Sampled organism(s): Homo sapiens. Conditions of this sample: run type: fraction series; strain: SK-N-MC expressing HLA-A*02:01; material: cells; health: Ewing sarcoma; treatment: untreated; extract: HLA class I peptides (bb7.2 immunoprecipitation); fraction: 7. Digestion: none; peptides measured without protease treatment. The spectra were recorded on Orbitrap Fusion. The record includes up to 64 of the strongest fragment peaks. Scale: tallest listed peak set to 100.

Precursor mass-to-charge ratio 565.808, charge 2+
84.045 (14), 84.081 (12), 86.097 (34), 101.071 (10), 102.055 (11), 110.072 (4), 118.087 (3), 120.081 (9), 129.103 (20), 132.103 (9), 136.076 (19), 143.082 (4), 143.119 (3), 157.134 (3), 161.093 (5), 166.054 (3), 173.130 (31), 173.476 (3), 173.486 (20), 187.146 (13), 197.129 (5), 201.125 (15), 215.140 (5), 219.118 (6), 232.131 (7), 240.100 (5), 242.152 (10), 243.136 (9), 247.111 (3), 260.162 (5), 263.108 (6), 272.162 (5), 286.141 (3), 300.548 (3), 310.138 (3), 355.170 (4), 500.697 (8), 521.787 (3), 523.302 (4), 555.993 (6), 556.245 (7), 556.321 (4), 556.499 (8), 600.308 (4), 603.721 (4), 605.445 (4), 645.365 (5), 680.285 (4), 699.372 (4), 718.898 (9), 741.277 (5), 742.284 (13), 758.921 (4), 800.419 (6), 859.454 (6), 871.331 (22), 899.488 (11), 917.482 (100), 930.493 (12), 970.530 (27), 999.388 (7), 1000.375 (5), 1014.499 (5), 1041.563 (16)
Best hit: SLADVDKAVAAA
Estimated confidence: confident, 99%
Not ruled out: none in contention
Modifications: none | Chemical formula: C48H83N13O18 | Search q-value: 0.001 | Protein: Mitochondrial 10-formyltetrahydrofolate dehydrogenase (ALDH1L2, Q3SY69) | Protein positions: 478-489 | Organism: Homo sapiens | Observed mass: 1129.601 Da
Assigned peaks: 84.08 [imm. K-NH3], 86.10 [imm. L/I], 143.08 [y2-H2O], 161.09 [y2], 173.13 [a2], 201.13 [b2], 232.13 [y3], 242.15 [AVA internal], 272.16 [b3], 286.14 [ADV internal], 645.37 [y7], 800.42 [b8], 859.45 [y9], 899.49 [b9], 930.49 [y10], 970.53 [b10], 1041.56 [b11]